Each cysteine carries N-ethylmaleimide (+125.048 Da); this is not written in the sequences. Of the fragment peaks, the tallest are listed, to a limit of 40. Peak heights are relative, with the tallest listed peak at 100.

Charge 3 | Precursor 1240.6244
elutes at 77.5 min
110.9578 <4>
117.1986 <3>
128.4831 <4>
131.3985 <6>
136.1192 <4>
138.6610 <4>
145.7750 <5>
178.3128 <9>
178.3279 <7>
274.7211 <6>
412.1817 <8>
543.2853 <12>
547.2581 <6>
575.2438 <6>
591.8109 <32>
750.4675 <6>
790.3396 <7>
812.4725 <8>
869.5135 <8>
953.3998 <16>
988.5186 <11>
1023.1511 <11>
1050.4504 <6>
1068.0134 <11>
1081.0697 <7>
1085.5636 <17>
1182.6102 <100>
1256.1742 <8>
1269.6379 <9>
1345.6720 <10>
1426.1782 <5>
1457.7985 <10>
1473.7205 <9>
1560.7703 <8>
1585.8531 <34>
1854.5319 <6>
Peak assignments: 988.5186 -> y10, 1085.5636 -> y11, 543.2853 -> y11++, 1182.6102 -> y12, 591.8109 -> y12++, 1345.6720 -> y13, 1473.7205 -> y15, 1560.7703 -> y16, 1068.0134 -> y21++, 1426.1782 -> y28++, 812.4725 -> b8, 869.5135 -> b9, 1457.7985 -> b15, 1585.8531 -> b16, 1269.6379 -> b25++, 412.1817 -> internal-PGQE, 575.2438 -> internal-PGQEY
Candidate: KPTTALSLGPYGSALQPGQEYSGAYPPPFGPAETAAK
Confidence: 90%
Modified residues: none
Calculated mass: 3718.8519 Da
Intensity explained: 70%
Cleavages seen: 10 of 36
Residues the ladder does not order: K1-L8, P10-L15, P17-Y21, G23-A24, P28-K37

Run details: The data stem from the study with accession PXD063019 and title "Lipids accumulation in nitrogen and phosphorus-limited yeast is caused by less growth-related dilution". The study's record names Yarrowia lipolytica and Rhodotorula toruloides. Recorded for this sample: strain: IFO0880; material: cells; method: label-free data-dependent acquisition, Orbitrap Fusion Lumos. The proteins had been digested by trypsin. These are HCD spectra.